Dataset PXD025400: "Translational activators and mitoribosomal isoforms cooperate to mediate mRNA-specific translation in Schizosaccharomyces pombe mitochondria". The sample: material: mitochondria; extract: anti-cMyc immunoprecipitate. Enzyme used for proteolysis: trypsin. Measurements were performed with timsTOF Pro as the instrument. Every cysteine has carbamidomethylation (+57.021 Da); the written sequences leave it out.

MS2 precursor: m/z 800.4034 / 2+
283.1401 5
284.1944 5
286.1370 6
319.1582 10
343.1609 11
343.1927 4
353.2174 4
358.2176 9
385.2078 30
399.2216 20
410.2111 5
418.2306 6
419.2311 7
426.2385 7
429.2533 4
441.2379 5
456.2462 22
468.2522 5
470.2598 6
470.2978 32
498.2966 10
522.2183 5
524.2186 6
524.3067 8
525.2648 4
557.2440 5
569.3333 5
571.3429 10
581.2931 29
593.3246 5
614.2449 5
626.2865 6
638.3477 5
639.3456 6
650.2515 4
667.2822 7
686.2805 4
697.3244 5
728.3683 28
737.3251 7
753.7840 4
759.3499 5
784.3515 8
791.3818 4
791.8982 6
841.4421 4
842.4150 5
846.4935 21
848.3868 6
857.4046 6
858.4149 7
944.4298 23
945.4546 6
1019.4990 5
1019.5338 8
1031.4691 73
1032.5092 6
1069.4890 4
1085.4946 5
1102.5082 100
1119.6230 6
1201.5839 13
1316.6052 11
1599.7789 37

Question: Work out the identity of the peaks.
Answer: y10 1102.51; y9 1031.47; a5 470.30; internal GLDV 385.21; y5 581.29; y6 728.37; y8 944.43; b4 399.22; y11 1201.58; y12 1316.61; b5 498.30; y3 319.16; y4 418.23; y7 857.40; p-NH3++ 791.90; y10-NH3 1085.49; b6 569.33; internal FYV 410.21; b10 1019.50; b3 284.19; b7-H2O 638.35; p-H2O++ 791.38

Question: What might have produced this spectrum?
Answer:
* IGLDVASSEFYVDGK, secure, 99%

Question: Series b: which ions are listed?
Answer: b3, b4, b5, b6 and b10.

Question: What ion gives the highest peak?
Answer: The ion y10 accounts for m/z 1102.5082: the last 10 residues (ASSEFYVDGK), charge 1+.